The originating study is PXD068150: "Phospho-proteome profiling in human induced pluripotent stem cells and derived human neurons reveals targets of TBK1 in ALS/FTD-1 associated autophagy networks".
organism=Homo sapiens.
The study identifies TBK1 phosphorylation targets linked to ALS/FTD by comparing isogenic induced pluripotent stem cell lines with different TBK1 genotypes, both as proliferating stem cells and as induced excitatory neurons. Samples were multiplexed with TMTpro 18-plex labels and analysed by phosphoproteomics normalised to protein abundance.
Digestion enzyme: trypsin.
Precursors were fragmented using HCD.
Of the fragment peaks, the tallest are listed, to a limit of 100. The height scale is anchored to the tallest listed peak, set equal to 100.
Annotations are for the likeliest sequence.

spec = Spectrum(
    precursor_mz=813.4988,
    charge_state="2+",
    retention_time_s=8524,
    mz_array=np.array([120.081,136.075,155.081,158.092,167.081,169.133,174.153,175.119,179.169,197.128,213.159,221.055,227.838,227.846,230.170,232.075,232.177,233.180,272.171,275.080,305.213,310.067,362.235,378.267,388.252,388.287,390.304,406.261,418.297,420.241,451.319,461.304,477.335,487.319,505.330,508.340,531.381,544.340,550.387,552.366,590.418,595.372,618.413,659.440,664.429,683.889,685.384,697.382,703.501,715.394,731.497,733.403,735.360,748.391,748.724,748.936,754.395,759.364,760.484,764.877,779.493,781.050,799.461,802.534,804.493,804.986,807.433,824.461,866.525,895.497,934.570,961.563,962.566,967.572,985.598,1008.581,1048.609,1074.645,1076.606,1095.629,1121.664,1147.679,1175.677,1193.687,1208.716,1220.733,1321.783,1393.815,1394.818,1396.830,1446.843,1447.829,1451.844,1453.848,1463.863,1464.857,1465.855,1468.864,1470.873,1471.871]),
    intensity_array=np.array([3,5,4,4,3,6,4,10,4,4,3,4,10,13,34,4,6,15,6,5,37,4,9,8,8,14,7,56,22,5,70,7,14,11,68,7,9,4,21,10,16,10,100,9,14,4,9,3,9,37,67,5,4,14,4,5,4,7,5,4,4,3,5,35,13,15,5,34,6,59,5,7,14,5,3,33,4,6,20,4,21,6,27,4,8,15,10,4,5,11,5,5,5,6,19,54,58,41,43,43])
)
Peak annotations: 451.319 is y1, 550.387 is y2, 664.429 is y3, 824.461 is y4, 895.497 is y5, 1008.581 is y6, 1121.664 is y7, 1220.733 is y8, 406.261 is b1, 505.330 is b2, 618.413 is b3, 731.497 is b4, 802.534 is b5, 962.566 is b6, 1076.606 is b7, 1175.677 is b8, 807.433 is y4-NH3, 487.319 is b2-H2O, 378.267 is a1, 477.335 is a2, 590.418 is a3, 703.501 is a4, 934.570 is a6, 1048.609 is a7, 1147.679 is a8, 804.493 is precursor-H2O 2+, 804.986 is precursor-NH3 2+, 213.159 is VL internal, 232.075 is AC[Carbamidomethyl] internal, 275.080 is C[Carbamidomethyl]N internal, 305.213 is whole tag
Rank 1: [TMTpro]-TVLIAC[Carbamidomethyl]NVK[TMTpro]
Probability: 0.99
Share of listed intensity explained: 53%
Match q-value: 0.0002
Source protein: DNA replication licensing factor MCM3 (MCM3, P25205)
Residues: 258-266
Measured neutral mass: 1624.983 Da
Order not shown by the fragments: none